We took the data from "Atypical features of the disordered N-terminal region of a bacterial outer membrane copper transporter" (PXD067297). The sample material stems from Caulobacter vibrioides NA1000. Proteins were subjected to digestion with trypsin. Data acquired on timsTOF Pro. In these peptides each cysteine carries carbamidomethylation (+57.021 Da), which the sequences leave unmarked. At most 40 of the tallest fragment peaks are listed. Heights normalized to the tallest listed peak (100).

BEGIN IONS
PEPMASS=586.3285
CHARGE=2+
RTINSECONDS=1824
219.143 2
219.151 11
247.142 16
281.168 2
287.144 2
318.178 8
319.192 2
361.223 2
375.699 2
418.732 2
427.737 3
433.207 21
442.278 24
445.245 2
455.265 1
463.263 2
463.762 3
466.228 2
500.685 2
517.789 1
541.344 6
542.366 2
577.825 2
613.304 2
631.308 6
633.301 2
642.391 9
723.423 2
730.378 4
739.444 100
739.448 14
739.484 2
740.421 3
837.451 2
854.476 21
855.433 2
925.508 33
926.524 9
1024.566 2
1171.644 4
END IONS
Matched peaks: 442.278 is y4+; 541.344 is y5+ +V; 642.391 is y6+ +T; 739.448 is y7+ +P; 854.476 is y8+ +D; 427.737 is y8++; 925.508 is y9+ +A; 463.263 is y9++; 1024.566 is y10+ +V; 247.142 is b2+ +FV; 318.178 is b3+ +A; 433.207 is b4+ +D; 631.308 is b6+ +PT; 730.378 is b7+ +V; 361.223 is y7-H2O++; 837.451 is y8-NH3+; 418.732 is y8-H2O++; 613.304 is b6-H2O+; 219.151 is a2+; 1171.644 is precursor+
Suggested sequence: FVADPTVPVAR
Certainty: 0.99
Next best: none in contention
Chemical formula: C54H86N14O15
Matched intensity: 57%
Bonds covered: 7 of 10
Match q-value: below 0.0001
Protein match: Conserved hypothetical membrane protein (CCNA_00707, A0A0H3C6E7)